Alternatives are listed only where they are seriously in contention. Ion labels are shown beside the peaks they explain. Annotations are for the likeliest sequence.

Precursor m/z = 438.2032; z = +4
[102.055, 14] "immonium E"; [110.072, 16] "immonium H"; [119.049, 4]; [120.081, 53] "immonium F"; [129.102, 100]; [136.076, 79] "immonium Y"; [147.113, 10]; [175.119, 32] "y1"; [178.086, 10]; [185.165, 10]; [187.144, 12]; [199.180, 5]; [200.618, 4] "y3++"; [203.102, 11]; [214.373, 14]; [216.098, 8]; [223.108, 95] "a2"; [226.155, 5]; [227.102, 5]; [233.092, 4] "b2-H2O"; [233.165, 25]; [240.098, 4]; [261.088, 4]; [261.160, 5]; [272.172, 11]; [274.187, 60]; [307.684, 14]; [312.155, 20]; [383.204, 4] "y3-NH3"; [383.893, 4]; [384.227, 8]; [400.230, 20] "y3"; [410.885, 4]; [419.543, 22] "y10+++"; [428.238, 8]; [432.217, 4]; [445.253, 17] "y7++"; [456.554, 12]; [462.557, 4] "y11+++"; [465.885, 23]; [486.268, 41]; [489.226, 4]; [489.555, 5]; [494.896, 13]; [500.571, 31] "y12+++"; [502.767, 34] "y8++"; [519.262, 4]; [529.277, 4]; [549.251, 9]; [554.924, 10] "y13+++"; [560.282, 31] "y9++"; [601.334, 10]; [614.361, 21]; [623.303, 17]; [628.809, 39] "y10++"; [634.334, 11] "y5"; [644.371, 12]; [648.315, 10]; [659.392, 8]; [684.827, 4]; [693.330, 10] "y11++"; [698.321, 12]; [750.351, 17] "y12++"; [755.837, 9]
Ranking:
#1 SYNEHDDRVSFPQR | 99%
Mods: none | Mass error: -1.7 ppm | Bond coverage: 10 of 13 | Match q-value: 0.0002 | Protein match: Nuclear RNA export factor 1 (Nxf1, Q99JX7) | Residues: 7-20 | Taxon: Mus musculus | Observed mass: 1748.784 Da

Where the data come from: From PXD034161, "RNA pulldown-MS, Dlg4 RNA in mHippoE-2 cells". The biological source of the sample is Mus musculus. Sample conditions: strain: mHippoE-2; material: hippocampal cell line lysate; extract: RNA pulldown, streptavidin-agarose, biotin elution. Proteolytic enzyme: trypsin. Recorded on Q Exactive HF.